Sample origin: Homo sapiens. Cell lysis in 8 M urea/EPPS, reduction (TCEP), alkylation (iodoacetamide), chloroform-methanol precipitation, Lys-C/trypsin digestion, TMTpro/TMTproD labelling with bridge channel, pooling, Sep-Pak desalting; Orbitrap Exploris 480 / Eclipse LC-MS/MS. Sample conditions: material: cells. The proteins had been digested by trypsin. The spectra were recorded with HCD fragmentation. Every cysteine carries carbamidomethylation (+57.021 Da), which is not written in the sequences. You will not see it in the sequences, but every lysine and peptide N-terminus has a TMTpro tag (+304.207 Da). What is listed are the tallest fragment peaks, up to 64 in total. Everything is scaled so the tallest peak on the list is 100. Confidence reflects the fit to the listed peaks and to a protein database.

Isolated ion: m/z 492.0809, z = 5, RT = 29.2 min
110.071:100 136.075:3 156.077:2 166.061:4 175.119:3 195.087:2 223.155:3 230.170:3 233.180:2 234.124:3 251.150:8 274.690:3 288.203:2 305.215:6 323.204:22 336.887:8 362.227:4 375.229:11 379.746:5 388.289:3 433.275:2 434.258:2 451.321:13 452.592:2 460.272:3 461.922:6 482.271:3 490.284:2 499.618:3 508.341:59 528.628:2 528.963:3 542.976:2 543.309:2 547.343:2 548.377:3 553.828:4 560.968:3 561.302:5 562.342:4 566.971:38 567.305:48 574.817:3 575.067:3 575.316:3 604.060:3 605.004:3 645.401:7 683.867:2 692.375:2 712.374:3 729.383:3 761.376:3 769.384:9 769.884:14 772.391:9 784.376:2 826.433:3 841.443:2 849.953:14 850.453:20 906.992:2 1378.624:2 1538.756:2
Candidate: RKDDMELSDLHGK (confidence 0.99)
Modifications: only the fixed ones
Elemental formula: C87[13C]21H181N23[15N]6O32S
Theoretical neutral mass: 2455.3675 Da
Mass error: +0.3 ppm
Matched intensity: 75%
Cleavages seen: 9 of 12
Protein match: Pyruvate dehydrogenase phosphatase regulatory subunit, mitochondrial (PDPR, Q8NCN5)
Location: 867-879
Taxon: Homo sapiens
Residues whose order the peaks leave open: R1-D3, M5-E6
Assignments: {"110.071": "immonium H", "195.087": "internal HG", "223.155": "internal LH-CO", "251.150": "internal LH", "305.215": "tag ion", "323.204": "y3^2", "336.887": "b3^3", "375.229": "b4^3", "379.746": "y4^2", "451.321": "y1", "461.922": "b6^3", "499.618": "b7^3", "508.341": "y2", "528.628": "b8^3", "528.963": "b8^3 iso1", "553.828": "b4-NH3^2", "562.342": "b4^2", "566.971": "b9^3", "567.305": "b9^3 iso1", "645.401": "y3", "683.867": "b6-NH3^2", "692.375": "b6^2", "841.443": "b9-NH3^2", "849.953": "b9^2", "850.453": "b9^2 iso1"}